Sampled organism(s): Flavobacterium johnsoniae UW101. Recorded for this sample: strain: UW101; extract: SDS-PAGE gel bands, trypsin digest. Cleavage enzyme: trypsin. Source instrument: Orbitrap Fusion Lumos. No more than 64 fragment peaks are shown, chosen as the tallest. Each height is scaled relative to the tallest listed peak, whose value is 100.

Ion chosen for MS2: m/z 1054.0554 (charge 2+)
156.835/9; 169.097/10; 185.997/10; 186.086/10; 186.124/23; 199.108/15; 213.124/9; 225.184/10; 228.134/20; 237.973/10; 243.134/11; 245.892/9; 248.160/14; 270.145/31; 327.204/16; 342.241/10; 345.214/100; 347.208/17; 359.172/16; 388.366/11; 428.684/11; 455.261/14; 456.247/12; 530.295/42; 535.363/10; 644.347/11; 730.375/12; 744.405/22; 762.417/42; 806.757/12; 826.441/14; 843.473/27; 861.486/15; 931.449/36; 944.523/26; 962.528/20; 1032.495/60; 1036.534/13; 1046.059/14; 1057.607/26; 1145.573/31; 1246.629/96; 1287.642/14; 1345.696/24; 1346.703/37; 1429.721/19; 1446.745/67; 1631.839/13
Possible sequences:
1. VGAFTK[+57.0215]TVTITSNAEGQPTK (0.75)
Ions assigned: int(NA) = 186.086, int(PT) = 199.108, b3 = 228.134, y2 = 248.160, y3-H2O = 327.204, y3 = 345.214, y4-H2O = 455.261, y4-NH3 = 456.247, y5 = 530.295, b6-NH3 = 644.347, y7 = 730.375, b7-H2O = 744.405, b7 = 762.417, b8-H2O = 843.473, b8 = 861.486, y9 = 931.449, b9-H2O = 944.523, b9 = 962.528, y10 = 1032.495, b10-H2O = 1057.607, y11 = 1145.573, y12 = 1246.629, y13 = 1345.696, y13 13C = 1346.703, y14-NH3 = 1429.721, y14 = 1446.745